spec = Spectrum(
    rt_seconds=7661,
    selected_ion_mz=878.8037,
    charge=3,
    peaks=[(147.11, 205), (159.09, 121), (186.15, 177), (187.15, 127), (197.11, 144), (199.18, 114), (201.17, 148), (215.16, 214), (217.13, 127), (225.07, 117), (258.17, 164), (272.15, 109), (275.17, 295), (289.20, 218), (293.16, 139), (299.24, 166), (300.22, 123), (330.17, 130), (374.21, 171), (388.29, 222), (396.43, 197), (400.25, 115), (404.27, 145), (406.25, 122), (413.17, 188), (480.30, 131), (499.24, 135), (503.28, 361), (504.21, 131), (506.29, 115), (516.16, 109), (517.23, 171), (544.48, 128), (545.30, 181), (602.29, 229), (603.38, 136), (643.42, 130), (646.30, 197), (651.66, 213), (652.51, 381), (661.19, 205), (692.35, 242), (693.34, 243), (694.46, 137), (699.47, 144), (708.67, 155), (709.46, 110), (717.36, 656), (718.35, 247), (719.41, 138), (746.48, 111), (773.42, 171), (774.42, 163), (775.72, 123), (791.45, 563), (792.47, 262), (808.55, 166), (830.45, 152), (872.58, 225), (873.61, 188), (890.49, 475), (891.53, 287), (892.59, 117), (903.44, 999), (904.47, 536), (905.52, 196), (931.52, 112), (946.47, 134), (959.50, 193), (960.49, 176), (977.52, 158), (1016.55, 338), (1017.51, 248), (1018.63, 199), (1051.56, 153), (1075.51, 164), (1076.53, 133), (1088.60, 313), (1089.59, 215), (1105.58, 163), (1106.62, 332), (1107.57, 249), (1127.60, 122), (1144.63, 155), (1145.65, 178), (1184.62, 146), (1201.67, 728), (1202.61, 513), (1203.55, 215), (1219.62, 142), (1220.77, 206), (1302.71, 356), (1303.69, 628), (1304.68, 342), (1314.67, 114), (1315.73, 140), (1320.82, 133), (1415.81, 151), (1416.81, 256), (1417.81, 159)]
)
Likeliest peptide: (ac)-LHVNWVVSELTLGQIWDVDLQK
Probability: 55%
Other contenders: another sequence or form - 45%
Observed mass: 2633.389 Da
Identified fragments: 147.11 y1, 275.17 y2, 388.29 y3, 503.28 y4, 602.29 y5, 717.36 y6, 903.44 y7, 1016.55 y8, 1144.63 y9, 1201.67 y10, 1314.67 y11, 293.16 b2, 506.29 b4, 692.35 b5, 791.45 b6, 396.43 b6²⁺, 890.49 b7, 977.52 b8, 1106.62 b9, 1219.62 b10, 258.17 y2-NH3, 1127.60 y9-NH3, 1184.62 y10-NH3, 374.21 b3-H2O, 773.42 b6-H2O, 1088.60 b9-H2O, 1302.71 b11-H2O, 708.67 y12²⁺ or b12-H2O²⁺, 959.50 b16²⁺ or b8-H2O, 1415.81 y12 or b12-H2O, 159.09 Imm-W, 504.21 y4 iso1, 718.35 y6 iso1, 792.47 b6 iso1, 891.53 b7 iso1, 904.47 y7 iso1, 1017.51 y8 iso1, 1107.57 b9 iso1, 1202.61 y10 iso1

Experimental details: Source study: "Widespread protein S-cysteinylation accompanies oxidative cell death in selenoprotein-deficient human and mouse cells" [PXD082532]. Species listed for the study: Homo sapiens and Mus musculus. Digested with trypsin. Note that the data were acquired on Orbitrap Fusion Lumos with HCD fragmentation. Fragment masses are of low resolution, good to about 0.5 m/z.